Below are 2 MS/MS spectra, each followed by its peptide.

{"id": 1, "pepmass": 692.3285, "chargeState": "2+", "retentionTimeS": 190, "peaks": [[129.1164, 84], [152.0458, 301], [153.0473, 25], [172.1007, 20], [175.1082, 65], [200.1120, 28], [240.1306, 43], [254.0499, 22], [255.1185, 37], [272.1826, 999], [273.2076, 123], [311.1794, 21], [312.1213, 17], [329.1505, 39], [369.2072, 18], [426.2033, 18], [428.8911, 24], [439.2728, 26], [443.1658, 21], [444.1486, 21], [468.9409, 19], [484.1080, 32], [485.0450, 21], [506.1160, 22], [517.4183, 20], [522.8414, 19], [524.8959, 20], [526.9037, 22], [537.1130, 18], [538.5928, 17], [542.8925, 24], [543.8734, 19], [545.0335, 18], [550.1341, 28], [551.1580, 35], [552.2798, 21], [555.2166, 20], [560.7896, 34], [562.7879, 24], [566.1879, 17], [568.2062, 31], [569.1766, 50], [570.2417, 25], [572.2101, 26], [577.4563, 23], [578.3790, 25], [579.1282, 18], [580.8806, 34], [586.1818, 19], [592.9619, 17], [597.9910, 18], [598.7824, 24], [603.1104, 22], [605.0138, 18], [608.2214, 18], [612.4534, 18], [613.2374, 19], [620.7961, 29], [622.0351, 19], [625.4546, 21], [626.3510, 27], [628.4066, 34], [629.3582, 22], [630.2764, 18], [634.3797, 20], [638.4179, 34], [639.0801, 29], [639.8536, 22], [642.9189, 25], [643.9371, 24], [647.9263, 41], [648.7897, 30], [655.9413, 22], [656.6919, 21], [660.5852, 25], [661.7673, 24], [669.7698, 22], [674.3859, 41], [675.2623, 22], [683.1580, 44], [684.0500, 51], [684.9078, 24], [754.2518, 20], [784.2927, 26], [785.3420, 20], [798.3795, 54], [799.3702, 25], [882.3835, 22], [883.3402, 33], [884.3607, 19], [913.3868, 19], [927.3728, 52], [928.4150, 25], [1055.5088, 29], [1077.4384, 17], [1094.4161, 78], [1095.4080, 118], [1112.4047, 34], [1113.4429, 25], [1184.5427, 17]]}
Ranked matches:
- QAEKEGQEPDPR	0.90
Calculated monoisotopic mass: 1382.6426 Da; Mass error: -0.1 ppm; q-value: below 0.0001; From protein: Phosphoenolpyruvate carboxylase (ppc, Q8X743)
Assigned peaks:
m/z 129.1164: immonium R
m/z 200.1120: b2
m/z 272.1826: y2
m/z 312.1213: b3-NH3
m/z 329.1505: b3
m/z 798.3795: y7
m/z 799.3702: y7 iso1
m/z 882.3835: b8-H2O
m/z 1055.5088: y9
m/z 1184.5427: y10

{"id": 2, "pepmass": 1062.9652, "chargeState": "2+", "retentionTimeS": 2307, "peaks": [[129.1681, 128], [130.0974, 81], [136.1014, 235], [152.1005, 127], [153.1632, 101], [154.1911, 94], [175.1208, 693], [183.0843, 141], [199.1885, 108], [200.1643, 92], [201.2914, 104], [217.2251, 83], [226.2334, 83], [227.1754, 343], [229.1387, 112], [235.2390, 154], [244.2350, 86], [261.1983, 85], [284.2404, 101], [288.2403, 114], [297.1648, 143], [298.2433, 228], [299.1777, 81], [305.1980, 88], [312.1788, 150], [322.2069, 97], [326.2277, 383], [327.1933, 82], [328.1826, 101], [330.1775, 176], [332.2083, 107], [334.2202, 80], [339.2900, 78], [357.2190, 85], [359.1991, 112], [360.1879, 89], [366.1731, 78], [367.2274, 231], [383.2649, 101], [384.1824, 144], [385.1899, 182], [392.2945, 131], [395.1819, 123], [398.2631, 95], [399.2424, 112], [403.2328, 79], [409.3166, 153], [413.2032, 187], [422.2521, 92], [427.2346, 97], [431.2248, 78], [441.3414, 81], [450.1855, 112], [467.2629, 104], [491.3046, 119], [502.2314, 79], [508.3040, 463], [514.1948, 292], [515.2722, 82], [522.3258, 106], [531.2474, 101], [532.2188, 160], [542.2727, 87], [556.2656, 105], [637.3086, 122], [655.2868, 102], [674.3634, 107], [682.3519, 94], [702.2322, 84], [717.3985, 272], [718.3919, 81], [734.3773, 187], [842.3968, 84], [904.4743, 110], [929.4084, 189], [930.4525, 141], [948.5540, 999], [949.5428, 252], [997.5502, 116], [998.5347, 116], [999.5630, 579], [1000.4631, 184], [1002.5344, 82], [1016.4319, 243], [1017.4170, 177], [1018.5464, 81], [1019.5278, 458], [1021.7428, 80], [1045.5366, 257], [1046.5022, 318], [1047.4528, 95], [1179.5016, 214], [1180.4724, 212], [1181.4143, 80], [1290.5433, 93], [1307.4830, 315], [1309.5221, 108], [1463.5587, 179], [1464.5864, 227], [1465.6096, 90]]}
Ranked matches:
- QADSM[Oxidation]LGVQYSSC[Carbamidomethyl]C[Carbamidomethyl]YAIR	0.90
Calculated monoisotopic mass: 2123.9074 Da; Mass error: +4.0 ppm; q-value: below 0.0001; From protein: LPS-assembly protein LptD (lptD, Q8XA13)
Assigned peaks:
m/z 175.1208: y1
m/z 183.0843: b2-NH3
m/z 522.3258: y4
m/z 682.3519: y5
m/z 842.3968: y6
m/z 929.4084: y7
m/z 1016.4319: y8
m/z 1179.5016: y9
m/z 1290.5433: y10-NH3

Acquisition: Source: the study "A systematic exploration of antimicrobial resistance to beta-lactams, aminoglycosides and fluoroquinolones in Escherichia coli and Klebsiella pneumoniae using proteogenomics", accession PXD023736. The biological source of the sample is Escherichia coli. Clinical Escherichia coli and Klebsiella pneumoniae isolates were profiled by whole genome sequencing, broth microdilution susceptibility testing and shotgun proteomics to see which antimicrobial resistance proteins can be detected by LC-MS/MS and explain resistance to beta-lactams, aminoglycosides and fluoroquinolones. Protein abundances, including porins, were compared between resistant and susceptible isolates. For digestion, trypsin was used. Precursors were fragmented using HCD; instrument: Orbitrap Fusion Lumos.